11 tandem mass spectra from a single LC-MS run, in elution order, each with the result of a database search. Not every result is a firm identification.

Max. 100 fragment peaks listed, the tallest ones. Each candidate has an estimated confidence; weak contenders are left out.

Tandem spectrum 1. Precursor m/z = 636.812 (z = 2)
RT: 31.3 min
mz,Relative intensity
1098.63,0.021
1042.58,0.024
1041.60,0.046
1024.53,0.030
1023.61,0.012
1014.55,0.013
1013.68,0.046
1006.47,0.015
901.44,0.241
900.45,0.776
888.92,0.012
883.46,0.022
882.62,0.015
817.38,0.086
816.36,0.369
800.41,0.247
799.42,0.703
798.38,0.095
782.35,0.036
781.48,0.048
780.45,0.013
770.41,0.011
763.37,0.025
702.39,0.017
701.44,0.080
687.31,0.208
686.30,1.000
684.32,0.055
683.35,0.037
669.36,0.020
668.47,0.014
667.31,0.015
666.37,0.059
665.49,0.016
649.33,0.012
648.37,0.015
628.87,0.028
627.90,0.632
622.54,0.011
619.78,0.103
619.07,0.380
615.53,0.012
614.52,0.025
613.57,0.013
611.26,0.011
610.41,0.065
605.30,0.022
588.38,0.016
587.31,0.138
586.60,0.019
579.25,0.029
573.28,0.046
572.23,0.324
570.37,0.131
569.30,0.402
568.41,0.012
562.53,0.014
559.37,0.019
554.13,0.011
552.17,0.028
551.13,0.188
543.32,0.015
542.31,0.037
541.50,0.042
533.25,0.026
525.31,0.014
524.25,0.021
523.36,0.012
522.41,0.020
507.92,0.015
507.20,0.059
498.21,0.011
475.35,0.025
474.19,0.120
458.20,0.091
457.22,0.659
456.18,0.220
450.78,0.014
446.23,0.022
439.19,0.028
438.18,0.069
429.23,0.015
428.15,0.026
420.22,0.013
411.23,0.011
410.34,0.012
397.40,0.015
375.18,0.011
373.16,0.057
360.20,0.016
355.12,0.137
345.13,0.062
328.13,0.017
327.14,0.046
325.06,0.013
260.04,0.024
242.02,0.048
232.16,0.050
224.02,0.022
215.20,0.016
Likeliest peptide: N[+0.9840]GSLTINDPQGR
Probability: 99%
Elemental formula: C51H85N17O21
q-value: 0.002
Order taken from the database: P9-Q10
Matched peaks: 457.22 = y(4); 572.23 = y(5); 686.30 = y(6); 799.42 = y(7); 900.45 = y(8); 551.13 = y(10) 2+; 579.25 = y(11) 2+; 260.04 = b(3); 373.16 = b(4); 474.19 = b(5); 587.31 = b(6); 701.44 = b(7); 816.36 = b(8); 1041.60 = b(10); 1098.63 = b(11); 669.36 = y(6)-NH3; 781.48 = y(7)-H2O; 883.46 = y(8)-NH3; 242.02 = b(3)-H2O; 355.12 = b(4)-H2O; 456.18 = b(5)-H2O; 569.30 = b(6)-H2O; 683.35 = b(7)-H2O; 684.32 = b(7)-NH3; 798.38 = b(8)-H2O; 1024.53 = b(10)-NH3; 345.13 = a(4); 446.23 = a(5); 627.90 = precursor-H2O 2+; 458.20 = y(4) M+1; 475.35 = b(5) M+1; 570.37 = b(6)-H2O M+1; 573.28 = y(5) M+1; 588.38 = b(6) M+1; 687.31 = y(6) M+1; 702.39 = b(7) M+1; 800.41 = y(7) M+1; 817.38 = b(8) M+1; 901.44 = y(8) M+1; 1042.58 = b(10) M+1

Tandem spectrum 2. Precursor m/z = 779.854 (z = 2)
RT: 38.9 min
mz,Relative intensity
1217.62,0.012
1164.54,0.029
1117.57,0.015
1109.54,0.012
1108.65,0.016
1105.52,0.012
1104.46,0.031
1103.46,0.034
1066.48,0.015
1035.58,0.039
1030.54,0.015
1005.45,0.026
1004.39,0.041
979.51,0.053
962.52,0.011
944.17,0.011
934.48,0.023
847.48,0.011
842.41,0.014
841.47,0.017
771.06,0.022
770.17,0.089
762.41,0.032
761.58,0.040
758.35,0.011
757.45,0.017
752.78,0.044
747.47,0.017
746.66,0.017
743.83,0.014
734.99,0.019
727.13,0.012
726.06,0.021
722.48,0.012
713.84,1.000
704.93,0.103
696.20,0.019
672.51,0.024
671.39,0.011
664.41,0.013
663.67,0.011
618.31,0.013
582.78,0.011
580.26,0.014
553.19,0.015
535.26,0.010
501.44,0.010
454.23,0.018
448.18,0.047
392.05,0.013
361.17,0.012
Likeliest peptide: TPAAIVYDM[+15.9949]GESMR with an M+2 precursor
Probability: 35%
Lower-ranked matches: TPAAIVYDMGESM[+15.9949]R with an M+2 precursor, probability 20%
Matched peaks (first sequence): 1004.39 = y(8); 1103.46 = y(9); 1035.58 = b(10); 1164.54 = b(11); 770.17 = precursor-H2O 2+; 1005.45 = y(8) M+1

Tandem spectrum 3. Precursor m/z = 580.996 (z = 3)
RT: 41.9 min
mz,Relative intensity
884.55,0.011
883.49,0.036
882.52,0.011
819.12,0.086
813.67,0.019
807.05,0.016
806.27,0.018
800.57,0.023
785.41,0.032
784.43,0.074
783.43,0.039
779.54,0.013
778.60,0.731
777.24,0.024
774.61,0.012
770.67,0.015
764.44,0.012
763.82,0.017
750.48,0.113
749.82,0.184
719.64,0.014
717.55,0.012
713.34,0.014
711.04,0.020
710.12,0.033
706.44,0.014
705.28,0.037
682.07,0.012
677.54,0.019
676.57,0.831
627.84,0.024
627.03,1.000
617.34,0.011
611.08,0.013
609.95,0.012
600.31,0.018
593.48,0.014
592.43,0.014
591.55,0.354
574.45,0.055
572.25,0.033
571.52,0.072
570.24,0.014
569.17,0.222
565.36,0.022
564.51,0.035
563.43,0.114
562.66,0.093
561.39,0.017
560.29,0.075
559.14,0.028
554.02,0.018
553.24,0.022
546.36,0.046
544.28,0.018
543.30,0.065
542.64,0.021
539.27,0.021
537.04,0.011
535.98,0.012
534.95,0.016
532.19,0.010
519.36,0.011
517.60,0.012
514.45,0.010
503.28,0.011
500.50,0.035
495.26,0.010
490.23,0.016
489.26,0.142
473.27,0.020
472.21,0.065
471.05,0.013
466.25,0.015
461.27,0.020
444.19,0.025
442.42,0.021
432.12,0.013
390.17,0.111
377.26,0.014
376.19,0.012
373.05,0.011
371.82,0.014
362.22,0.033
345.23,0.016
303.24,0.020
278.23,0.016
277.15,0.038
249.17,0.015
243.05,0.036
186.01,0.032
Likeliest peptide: NAGFVAGPNLSIKPTVR
Probability: 99%
Elemental formula: C78H129N23O22
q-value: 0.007
Order taken from the database: N1-A2, G7-L10, S11-R17
Matched peaks: 800.57 = y(7); 591.55 = y(11) 2+; 627.03 = y(12) 2+; 676.57 = y(13) 2+; 749.82 = y(14) 2+; 778.60 = y(15) 2+; 186.01 = b(2); 243.05 = b(3); 390.17 = b(4); 489.26 = b(5); 560.29 = b(6); 783.43 = y(7)-NH3; 362.22 = a(4); 461.27 = a(5); 562.66 = y(10) 2+ or b(12)-H2O 2+; 490.23 = b(5) M+1; 561.39 = b(6) M+1

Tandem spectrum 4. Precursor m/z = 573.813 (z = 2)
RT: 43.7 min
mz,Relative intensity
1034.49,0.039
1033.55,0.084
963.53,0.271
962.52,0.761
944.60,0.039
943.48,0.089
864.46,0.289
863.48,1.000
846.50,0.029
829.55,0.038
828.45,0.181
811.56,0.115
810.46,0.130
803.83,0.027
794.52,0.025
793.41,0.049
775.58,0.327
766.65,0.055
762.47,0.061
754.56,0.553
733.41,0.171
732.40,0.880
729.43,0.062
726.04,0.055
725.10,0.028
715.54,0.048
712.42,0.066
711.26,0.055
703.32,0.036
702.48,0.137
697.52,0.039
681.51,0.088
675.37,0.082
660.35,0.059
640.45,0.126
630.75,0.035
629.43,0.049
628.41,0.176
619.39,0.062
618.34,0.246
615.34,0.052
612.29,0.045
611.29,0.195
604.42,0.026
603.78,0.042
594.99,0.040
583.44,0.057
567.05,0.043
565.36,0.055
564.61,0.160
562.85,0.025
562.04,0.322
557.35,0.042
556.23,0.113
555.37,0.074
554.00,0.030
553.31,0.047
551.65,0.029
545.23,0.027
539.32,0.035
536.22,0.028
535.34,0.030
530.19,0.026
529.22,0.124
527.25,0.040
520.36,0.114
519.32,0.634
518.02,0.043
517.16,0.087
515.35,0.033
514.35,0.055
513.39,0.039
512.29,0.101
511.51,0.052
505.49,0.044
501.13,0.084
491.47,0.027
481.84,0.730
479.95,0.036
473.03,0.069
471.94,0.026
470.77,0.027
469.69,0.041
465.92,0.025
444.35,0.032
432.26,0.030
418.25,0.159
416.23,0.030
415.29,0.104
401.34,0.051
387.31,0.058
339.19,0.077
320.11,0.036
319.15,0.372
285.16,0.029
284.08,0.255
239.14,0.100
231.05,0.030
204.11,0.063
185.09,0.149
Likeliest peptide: LAVMNVTVN[+0.9840]GK
Probability: 99%
Elemental formula: C49H87N13O16S
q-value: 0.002
Order taken from the database: G10-K11
Matched peaks: 204.11 = y(2); 319.15 = y(3); 418.25 = y(4); 519.32 = y(5); 618.34 = y(6); 732.40 = y(7); 863.48 = y(8); 962.52 = y(9); 481.84 = y(9) 2+; 1033.55 = y(10); 185.09 = b(2); 284.08 = b(3); 415.29 = b(4); 529.22 = b(5); 628.41 = b(6); 729.43 = b(7); 828.45 = b(8); 943.48 = b(9); 512.29 = b(5)-NH3; 611.29 = b(6)-NH3; 712.42 = b(7)-NH3; 810.46 = b(8)-H2O; 387.31 = a(4); 564.61 = precursor-H2O 2+; 416.23 = b(4) M+1; 513.39 = b(5)-NH3 M+1; 520.36 = y(5) M+1; 530.19 = b(5) M+1; 612.29 = b(6)-NH3 M+1; 619.39 = y(6) M+1; 629.43 = b(6) M+1; 733.41 = y(7) M+1; 829.55 = b(8) M+1; 864.46 = y(8) M+1; 944.60 = b(9) M+1; 963.53 = y(9) M+1; 1034.49 = y(10) M+1

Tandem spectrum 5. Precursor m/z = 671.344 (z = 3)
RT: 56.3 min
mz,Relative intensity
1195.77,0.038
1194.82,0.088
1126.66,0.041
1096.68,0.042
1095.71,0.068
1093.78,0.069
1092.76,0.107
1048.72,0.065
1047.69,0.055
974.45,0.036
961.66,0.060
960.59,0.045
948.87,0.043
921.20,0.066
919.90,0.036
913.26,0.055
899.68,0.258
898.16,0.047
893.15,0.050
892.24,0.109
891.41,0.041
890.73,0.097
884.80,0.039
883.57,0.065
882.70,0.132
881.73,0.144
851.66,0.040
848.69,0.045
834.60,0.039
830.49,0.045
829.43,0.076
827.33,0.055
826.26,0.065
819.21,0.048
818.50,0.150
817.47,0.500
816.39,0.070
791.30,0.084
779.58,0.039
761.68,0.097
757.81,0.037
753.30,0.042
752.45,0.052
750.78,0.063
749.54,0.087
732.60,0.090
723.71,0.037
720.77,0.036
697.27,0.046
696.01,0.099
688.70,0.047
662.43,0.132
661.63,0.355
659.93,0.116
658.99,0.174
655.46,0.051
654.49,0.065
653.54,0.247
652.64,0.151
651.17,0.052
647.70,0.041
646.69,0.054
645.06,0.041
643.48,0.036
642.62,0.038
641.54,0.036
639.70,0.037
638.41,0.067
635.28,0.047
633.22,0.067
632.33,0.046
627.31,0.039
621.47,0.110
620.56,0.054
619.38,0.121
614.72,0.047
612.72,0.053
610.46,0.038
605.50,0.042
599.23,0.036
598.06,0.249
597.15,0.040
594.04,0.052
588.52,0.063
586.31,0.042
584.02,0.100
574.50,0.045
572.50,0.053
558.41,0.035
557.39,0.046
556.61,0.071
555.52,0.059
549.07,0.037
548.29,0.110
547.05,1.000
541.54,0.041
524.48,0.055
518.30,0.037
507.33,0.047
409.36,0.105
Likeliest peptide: YRIDGVLYDVPVPETM[+15.9949]K with an M+1 precursor
Probability: 90%
Elemental formula: C91H143N21O28S
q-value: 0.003
Order taken from the database: Y1-D4, V6-D9, V10-V12, E14-K17
Matched peaks: 524.48 = y(4); 621.47 = y(5); 732.60 = y(13) 2+; 605.50 = b(5); 1095.71 = b(9); 696.01 = b(12) 2+; 409.36 = b(7) 2+ or y(7) 2+; 598.06 = y(10) 2+ or b(10) 2+; 817.47 = y(7) or b(7); 1194.82 = b(10) or y(10); 1096.68 = b(9) M+1

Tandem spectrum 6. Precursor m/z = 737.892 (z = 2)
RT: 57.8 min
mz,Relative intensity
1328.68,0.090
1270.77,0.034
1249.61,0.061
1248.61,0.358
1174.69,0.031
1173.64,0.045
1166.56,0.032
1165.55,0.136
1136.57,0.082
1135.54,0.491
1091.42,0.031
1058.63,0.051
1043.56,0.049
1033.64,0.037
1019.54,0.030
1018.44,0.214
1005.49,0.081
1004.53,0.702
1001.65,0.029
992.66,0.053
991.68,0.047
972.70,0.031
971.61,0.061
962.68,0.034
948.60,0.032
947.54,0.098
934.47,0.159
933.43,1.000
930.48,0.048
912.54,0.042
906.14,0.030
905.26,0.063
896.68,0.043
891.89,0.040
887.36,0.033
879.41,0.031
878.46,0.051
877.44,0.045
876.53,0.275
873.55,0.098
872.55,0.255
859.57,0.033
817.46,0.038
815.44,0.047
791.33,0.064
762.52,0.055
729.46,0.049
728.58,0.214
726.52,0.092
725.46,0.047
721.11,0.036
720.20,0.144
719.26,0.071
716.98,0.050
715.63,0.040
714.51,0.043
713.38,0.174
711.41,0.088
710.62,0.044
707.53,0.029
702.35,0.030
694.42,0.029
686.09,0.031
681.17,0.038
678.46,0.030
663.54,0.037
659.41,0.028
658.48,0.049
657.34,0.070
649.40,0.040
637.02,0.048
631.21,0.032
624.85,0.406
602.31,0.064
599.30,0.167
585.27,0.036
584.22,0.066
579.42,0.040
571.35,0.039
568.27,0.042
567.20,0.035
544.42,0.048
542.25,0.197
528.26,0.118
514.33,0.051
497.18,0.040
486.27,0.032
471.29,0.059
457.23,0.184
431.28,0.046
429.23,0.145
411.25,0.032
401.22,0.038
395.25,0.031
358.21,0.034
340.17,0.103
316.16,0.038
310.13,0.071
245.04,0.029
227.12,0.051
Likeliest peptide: SNVDSVGSALLNIGK with an M+1 precursor
Probability: 90%
Elemental formula: C62H108N18O23
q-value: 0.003
Order taken from the database: S1-V3, S8-A9, N12-I13, G14-K15
Matched peaks: 431.28 = y(4); 544.42 = y(5); 657.34 = y(6); 815.44 = y(8); 872.55 = y(9); 971.61 = y(10); 1058.63 = y(11); 1173.64 = y(12); 602.31 = b(6); 817.46 = b(9); 930.48 = b(10); 1043.56 = b(11); 1270.77 = b(13); 711.41 = y(7)-NH3; 584.22 = b(6)-H2O; 912.54 = b(10)-H2O; 873.55 = y(9) M+1; 972.70 = y(10) M+1; 1174.69 = y(12) M+1

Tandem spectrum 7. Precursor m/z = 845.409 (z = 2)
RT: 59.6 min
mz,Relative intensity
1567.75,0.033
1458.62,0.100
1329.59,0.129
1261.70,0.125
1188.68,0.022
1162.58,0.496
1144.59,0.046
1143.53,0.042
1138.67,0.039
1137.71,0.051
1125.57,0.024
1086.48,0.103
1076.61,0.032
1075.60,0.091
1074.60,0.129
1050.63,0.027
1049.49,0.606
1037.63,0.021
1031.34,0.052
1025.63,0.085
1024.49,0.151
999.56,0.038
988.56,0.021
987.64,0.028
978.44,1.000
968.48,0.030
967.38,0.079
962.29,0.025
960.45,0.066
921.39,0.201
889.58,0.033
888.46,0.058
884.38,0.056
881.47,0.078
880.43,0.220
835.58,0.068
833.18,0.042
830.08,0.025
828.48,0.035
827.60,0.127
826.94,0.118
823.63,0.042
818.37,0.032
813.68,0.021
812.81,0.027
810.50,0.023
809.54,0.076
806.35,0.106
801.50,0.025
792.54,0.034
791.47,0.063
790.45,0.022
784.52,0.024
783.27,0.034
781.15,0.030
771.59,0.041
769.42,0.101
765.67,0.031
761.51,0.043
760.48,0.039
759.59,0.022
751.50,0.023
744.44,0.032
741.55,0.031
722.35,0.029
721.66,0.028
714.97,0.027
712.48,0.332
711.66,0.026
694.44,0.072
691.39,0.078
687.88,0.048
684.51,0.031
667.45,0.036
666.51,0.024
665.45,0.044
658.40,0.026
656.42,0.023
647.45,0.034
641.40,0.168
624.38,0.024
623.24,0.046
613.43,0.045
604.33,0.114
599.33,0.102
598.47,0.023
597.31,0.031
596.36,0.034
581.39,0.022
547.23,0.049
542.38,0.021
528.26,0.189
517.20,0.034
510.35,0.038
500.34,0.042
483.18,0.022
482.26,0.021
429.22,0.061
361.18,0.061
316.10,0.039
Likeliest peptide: FVASFIGSPPM[+15.9949]NFMK with an M+1 precursor
Probability: 40%
Lower-ranked matches: FVASFIGSPPMNFM[+15.9949]K with an M+1 precursor, probability 25%
Matched peaks (first sequence): 783.27 = y(6); 880.43 = y(7); 967.38 = y(8); 1024.49 = y(9); 665.45 = b(6); 722.35 = b(7); 809.54 = b(8); 647.45 = b(6)-H2O; 791.47 = b(8)-H2O; 888.46 = b(9)-H2O; 666.51 = b(6) M+1; 792.54 = b(8)-H2O M+1; 810.50 = b(8) M+1; 881.47 = y(7) M+1; 889.58 = b(9)-H2O M+1; 968.48 = y(8) M+1; 1025.63 = y(9) M+1

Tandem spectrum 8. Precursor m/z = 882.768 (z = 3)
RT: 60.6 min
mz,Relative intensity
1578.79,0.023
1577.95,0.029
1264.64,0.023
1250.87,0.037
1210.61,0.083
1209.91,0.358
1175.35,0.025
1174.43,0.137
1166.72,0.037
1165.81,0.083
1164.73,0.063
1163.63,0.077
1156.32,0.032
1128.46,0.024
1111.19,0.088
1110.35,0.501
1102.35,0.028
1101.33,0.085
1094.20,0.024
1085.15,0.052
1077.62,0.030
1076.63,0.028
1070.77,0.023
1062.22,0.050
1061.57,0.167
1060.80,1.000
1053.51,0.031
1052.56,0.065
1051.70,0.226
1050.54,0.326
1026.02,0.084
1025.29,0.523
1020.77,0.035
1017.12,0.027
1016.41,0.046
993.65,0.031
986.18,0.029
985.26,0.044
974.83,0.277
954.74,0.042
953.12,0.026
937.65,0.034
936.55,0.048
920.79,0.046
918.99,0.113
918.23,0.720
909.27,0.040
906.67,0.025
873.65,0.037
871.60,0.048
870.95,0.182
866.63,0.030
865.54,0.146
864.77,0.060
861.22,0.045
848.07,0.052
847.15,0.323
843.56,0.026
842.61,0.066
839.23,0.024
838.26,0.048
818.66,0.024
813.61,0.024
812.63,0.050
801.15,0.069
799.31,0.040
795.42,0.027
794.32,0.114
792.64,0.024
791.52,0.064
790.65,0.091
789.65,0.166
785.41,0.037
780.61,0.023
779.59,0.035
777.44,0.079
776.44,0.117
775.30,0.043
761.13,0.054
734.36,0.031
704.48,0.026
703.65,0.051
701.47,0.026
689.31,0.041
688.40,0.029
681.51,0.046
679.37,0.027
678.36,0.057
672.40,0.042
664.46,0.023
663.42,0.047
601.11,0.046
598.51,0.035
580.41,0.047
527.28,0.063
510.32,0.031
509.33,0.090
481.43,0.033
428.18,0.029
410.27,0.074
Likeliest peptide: EVAQVATIAAN[+0.9840]GDNKIGSDIAEAMEK
Probability: 90%
Lower-ranked matches: EVAQVATIAANGDN[+0.9840]KIGSDIAEAMEK, probability 5%
Elemental formula: C110H184N30O43S
Order taken from the database: E1-V2, G12-K15, G17-S18, D19-E22, A23-K26
Matched peaks (first sequence): 1050.54 = y(10); 1163.63 = y(11); 789.65 = y(15) 2+; 847.15 = y(16) 2+; 918.23 = y(18) 2+; 974.83 = y(19) 2+; 1025.29 = y(20) 2+; 1060.80 = y(21) 2+; 1110.35 = y(22) 2+; 1174.43 = y(23) 2+; 1209.91 = y(24) 2+; 428.18 = b(4); 527.28 = b(5); 870.95 = b(18) 2+; 1085.15 = b(22) 2+; 1101.33 = y(22)-H2O 2+; 509.33 = b(5)-H2O; 794.32 = b(8)-H2O; 865.54 = b(9)-H2O; 936.55 = b(10)-H2O; 866.63 = b(9)-H2O M+1; 937.65 = b(10)-H2O M+1; 1051.70 = y(10) M+1; 1164.73 = y(11) M+1

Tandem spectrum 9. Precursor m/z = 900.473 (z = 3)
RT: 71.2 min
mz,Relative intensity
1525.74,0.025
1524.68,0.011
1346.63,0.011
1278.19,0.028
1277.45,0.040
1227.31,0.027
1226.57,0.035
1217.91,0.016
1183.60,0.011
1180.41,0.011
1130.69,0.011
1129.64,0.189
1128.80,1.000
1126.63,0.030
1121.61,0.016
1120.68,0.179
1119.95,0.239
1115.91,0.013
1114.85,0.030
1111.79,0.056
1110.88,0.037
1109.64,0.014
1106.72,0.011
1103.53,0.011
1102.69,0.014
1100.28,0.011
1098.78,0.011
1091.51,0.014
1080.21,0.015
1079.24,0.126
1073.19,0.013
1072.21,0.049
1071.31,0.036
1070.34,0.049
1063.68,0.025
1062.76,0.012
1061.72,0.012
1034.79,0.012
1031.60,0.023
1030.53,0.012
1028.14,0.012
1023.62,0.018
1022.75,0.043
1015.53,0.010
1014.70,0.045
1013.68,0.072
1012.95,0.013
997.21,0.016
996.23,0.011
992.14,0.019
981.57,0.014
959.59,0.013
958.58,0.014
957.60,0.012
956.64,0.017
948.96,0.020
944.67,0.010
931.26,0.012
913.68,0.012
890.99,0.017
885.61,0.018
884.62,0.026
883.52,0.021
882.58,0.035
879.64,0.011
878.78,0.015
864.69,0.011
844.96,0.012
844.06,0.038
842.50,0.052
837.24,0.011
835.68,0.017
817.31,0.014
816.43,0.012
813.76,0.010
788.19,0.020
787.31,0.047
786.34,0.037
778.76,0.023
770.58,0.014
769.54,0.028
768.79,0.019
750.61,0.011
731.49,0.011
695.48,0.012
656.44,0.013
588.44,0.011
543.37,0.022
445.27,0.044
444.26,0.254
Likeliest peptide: GHLAYNIN[+0.9840]GEIYNLIDNQLVPVTK
Probability: 70%
Lower-ranked matches: GHLAYN[+0.9840]INGEIYNLIDNQLVPVTK, probability 10%
Matched peaks (first sequence): 444.26 = y(4); 543.37 = y(5); 1126.63 = y(10); 769.54 = b(7); 787.31 = b(14) 2+; 844.06 = b(15) 2+; 1079.24 = b(19) 2+; 1128.80 = b(20) 2+; 1226.57 = b(22) 2+; 1277.45 = b(23) 2+; 1119.95 = b(20)-H2O 2+ or b(20)-NH3 2+; 445.27 = y(4) M+1; 770.58 = b(7) M+1

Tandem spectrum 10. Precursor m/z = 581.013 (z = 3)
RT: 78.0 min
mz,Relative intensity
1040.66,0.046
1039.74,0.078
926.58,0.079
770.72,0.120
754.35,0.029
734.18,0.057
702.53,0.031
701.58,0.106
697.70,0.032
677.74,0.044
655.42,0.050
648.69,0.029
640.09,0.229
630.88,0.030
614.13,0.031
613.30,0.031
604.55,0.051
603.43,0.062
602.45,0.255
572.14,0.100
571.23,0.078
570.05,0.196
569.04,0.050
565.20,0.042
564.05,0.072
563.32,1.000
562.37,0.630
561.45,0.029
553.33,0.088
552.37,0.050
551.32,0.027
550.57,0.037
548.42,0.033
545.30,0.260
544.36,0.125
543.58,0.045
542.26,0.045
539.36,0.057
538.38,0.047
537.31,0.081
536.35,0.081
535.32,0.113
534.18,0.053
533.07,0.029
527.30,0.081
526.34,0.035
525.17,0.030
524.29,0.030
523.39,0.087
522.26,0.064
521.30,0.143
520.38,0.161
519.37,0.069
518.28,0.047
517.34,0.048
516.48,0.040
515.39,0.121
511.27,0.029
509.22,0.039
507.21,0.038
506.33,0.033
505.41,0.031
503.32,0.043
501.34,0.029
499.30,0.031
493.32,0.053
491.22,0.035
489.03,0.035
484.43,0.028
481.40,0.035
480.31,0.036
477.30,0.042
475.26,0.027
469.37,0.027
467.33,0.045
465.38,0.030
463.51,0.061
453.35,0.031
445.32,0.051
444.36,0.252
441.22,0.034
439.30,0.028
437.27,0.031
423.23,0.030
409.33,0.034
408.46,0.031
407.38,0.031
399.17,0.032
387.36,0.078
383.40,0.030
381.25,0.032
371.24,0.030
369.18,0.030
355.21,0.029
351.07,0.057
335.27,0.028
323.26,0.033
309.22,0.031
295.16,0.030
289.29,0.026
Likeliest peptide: TVIDLIVDGLVSAGIVR with an M+1 precursor
Probability: 99%
Elemental formula: C78H138N20O24
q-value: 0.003
Order taken from the database: T1-V2, I3-I6, V7-G9, I15-R17
Matched peaks: 387.36 = y(3); 444.36 = y(4); 515.39 = y(5); 602.45 = y(6); 701.58 = y(7); 770.72 = y(15) 2+; 655.42 = b(6); 926.58 = b(9); 1039.74 = b(10); 520.38 = b(10) 2+; 570.05 = b(11) 2+; 640.09 = b(13)-H2O 2+; 445.32 = y(4) M+1; 516.48 = y(5) M+1; 603.43 = y(6) M+1; 702.53 = y(7) M+1; 1040.66 = b(10) M+1

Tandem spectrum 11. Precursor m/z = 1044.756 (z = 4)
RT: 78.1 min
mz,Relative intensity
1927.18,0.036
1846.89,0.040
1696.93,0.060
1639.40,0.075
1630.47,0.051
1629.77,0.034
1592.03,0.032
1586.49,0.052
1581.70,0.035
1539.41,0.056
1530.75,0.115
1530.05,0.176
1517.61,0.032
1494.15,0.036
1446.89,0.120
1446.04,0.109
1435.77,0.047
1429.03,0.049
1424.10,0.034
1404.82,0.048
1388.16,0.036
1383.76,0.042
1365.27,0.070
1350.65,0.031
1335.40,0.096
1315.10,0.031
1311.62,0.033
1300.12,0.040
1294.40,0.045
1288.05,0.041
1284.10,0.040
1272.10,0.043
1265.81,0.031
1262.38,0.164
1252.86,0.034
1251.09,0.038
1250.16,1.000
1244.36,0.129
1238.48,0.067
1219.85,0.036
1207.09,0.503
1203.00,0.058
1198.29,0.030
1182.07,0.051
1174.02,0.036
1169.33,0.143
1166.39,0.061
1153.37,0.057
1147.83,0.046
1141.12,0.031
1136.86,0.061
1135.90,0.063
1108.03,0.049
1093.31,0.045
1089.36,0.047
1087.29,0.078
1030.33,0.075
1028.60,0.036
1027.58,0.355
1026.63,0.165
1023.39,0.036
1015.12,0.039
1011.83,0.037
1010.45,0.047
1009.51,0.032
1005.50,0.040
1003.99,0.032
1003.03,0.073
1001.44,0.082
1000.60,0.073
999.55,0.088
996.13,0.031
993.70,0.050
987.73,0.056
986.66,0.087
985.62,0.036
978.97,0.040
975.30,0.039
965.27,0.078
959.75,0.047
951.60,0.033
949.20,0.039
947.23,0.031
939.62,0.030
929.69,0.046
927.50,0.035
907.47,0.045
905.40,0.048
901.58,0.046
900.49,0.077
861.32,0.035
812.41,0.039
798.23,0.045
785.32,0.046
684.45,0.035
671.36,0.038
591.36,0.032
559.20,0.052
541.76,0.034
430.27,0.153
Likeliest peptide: no confident match

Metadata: enzyme=trypsin. The measurements used LTQ Orbitrap Velos as the mass spectrometer and CID for fragmentation. Fragment tolerance: 0.5 m/z.